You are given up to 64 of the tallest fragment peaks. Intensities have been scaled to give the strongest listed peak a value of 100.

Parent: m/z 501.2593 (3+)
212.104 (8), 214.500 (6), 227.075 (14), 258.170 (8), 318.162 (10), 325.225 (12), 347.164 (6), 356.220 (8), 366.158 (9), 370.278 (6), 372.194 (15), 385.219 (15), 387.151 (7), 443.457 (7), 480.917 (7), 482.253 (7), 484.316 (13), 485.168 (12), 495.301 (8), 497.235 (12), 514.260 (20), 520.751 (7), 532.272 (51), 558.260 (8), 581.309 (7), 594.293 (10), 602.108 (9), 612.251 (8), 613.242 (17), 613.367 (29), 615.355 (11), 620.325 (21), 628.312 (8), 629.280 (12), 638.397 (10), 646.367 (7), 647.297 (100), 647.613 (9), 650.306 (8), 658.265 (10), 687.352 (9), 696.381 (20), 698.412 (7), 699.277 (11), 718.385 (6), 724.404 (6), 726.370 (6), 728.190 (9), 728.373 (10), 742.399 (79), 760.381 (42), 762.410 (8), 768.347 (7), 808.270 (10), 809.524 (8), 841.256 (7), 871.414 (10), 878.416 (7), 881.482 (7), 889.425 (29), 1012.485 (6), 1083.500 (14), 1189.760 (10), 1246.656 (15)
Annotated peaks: 532.272 is y4; 647.297 is y5 +D; 760.381 is y6 +L; 889.425 is y7 +E; 687.352 is y11++; 742.399 is b6; 385.219 is y3-H2O; 514.260 is y4-H2O; 629.280 is y5-H2O; 871.414 is y7-H2O; 482.253 is b4-H2O; 356.220 is internal LEL
Plausible peptides:
- KLEELELDEQQK [probable]
PTMs: none
Formula: C64H108N16O25
Backbone bonds with an ion: 5 of 11
Protein: Dual specificity mitogen-activated protein kinase kinase 2 (MAP2K2, P36507)
Residues: 40-51

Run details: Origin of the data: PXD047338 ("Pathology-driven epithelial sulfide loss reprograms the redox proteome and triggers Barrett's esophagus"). Organism(s): Homo sapiens. Biopsies lysed in HEN buffer with NBF-Cl; persulfidated proteins enriched (dimedone-based switch) or total proteome after methanol/chloroform precipitation; trypsin digestion, HLB desalting; nanoLC C18 gradient, timsTOF Pro 2 PASEF DDA; PEAKS Online. The protease used was trypsin. Source instrument: timsTOF Pro 2.